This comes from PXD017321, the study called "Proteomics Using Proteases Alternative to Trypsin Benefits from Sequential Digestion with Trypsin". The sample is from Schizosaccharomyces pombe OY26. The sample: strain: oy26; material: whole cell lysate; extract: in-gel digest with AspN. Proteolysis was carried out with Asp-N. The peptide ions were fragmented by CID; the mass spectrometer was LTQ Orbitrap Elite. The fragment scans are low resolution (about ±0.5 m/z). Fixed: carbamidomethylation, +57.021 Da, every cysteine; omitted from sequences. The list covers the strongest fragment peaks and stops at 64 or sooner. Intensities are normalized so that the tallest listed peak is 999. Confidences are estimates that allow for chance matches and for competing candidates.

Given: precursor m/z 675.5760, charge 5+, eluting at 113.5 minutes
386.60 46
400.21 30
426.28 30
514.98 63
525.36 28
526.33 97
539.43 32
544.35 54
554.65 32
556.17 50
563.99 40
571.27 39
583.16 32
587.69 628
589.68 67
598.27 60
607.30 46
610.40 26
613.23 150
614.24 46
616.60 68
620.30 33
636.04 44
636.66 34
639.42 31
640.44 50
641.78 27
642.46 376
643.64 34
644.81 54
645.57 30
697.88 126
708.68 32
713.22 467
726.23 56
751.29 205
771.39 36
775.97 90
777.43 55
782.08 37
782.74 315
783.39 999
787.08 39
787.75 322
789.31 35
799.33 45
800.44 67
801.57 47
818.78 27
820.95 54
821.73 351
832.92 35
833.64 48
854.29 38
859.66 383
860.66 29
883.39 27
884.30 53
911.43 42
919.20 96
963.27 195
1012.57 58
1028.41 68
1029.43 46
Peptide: DLKQAGWNDPLLVSATDGVGSKLLIALSLNKH
Probability: 0.99
PTMs: none; Error: +0.9 ppm; Share of listed intensity explained: 21%; Backbone bonds with an ion: 9 of 31; From protein: Bifunctional purine biosynthetic protein ADE1 (ade1, P20772); Order not fixed by the main ion series: D1-A5, N8-D9, P10-V13, A15-D17, G18-V19, G20-L27, S28-H32
Explained peaks: 598.27 y5, 697.88 y13 2+, 775.97 y15 2+ +GV, 919.20 y18 2+ +ATD, 642.46 y19 3+ +S, 556.17 b5, 613.23 b6 +G, 799.33 b7 +W, 1028.41 b9 +ND, 782.74 y23 3+ or y7, 614.24 b6 isotope, 1029.43 b9 isotope